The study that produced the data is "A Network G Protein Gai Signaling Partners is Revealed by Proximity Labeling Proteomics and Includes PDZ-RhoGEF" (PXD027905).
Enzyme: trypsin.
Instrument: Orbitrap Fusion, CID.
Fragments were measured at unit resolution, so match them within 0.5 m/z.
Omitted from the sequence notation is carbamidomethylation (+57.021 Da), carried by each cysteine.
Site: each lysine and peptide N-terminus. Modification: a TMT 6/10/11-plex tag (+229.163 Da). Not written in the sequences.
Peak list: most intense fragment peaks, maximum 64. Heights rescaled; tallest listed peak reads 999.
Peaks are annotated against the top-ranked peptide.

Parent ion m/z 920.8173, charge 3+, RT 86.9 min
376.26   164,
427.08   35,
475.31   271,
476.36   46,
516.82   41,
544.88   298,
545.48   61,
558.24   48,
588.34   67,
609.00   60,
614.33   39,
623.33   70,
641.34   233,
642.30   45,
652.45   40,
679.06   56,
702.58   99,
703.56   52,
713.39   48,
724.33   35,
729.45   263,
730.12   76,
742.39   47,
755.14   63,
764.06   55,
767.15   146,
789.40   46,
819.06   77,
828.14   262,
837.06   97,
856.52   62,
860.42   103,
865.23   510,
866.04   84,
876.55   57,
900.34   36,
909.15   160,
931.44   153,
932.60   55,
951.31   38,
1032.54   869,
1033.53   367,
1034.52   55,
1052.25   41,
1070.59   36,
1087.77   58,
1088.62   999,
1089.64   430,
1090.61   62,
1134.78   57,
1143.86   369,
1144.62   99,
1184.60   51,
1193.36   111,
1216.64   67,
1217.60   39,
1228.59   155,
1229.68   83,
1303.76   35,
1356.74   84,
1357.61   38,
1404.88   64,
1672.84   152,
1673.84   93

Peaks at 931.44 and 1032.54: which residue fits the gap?
The residue mass of threonine (T) is 101.05, which matches the gap of 101.10.

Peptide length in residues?
The peptide is 22 residues long.

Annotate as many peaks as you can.
376.26 y1; 475.31 y2; 588.34 y3; 702.58 y4; 789.40 y5; 876.55 y6; 1088.62 y8; 544.88 y8++; 1216.64 y9; 609.00 y9++; 1303.76 y10; 652.45 y10++; 1404.88 y11; 767.15 y12++; 865.23 y14++; 558.24 b3; 860.42 b6; 931.44 b7; 1032.54 b8; 1228.59 b10; 1356.74 b11; 679.06 b11++; 729.45 b12++; 1672.84 b14; 837.06 b14++; 1143.86 b20++; 1193.36 b21++; 1070.59 y8-H2O; 764.06 b13-H2O++; 828.14 b14-H2O++; 476.36 y2 iso1; 703.56 y4 iso1; 932.60 b7 iso1; 1033.53 b8 iso1; 1089.64 y8 iso1; 1217.60 y9 iso1; 1229.68 b10 iso1; 1357.61 b11 iso1; 1673.84 b14 iso1

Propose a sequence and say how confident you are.
EAQSSQATPVQTSQPDSSNIVK
Confidence: 99%

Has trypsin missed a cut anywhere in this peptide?
It has none.